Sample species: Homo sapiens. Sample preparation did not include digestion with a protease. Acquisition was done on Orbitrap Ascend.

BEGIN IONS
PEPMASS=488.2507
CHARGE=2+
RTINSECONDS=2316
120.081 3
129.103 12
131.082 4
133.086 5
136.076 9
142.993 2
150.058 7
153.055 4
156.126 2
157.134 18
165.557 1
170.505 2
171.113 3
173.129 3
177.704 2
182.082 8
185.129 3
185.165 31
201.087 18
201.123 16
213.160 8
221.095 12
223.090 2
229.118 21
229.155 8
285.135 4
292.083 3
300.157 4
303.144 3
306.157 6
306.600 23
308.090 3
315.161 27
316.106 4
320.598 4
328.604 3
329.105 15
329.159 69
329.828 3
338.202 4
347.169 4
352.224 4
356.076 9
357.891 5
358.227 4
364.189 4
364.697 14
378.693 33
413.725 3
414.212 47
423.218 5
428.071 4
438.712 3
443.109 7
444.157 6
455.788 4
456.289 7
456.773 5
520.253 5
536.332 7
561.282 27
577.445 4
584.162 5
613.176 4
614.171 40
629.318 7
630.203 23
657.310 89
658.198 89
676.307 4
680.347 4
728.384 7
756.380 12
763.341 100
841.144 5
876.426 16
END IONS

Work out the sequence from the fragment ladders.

Precursor at m/z 488.2507 and 2+, hence neutral mass 974.487 Da.

Here is the y series, read from the C-terminus and starting from water plus a proton (19.018):
y1 150.058: +131.040 = M
y2 221.095: +71.037 = A
y? 561.282: +340.187 = residues not identified by this step
y? 676.307: +115.025 = D
y? 763.341: +87.034 = S
y? 876.426: +113.085 = L/I
Interval from the last y ion to the full peptide (MH+): 99.07 = V

So far the sequence reads VLSD(340.187 Da)AM, with masses in place of the unread parts. L is written for L/I.

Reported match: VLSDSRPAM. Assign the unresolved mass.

The gap of 340.187 is SRP, calculated 340.186.
Calculated mass 974.486 Da; observed 974.487 Da.

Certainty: near certain
Peak labels:
150.058	y1
185.165	a2
213.160	b2
221.095	y2
229.118	y4-NH3²⁺
413.725	b8²⁺
438.712	y8²⁺
561.282	y5
676.307	y6
763.341	y7
876.426	y8